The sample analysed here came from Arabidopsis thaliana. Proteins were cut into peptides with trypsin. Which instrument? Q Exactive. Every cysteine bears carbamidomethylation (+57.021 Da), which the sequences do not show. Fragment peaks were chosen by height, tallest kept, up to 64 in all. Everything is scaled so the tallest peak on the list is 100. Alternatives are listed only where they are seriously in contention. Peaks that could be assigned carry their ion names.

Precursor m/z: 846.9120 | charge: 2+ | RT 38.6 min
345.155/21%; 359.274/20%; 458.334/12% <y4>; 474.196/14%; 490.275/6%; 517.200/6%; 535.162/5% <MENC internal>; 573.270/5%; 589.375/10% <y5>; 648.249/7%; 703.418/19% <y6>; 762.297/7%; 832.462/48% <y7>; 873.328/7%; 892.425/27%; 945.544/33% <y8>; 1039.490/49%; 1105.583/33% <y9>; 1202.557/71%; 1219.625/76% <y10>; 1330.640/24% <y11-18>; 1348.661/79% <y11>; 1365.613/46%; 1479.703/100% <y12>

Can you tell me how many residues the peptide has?
Residue count: 14.

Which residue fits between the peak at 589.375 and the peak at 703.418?
Spacing 114.043 -> asparagine (N), residue mass 114.043.

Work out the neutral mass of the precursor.
1691.809 Da, which is the difference m/z − 1.00728 multiplied by 2.

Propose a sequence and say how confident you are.
NVMENCIENMVVLK 99%
Another precursor seems to contribute: ALAAYYFGSEEAMIR, 2+, precursor 846.41. Ions: 892.425 is y8 | 1039.490 is y9 | 1202.557 is y10 | 1365.613 is y11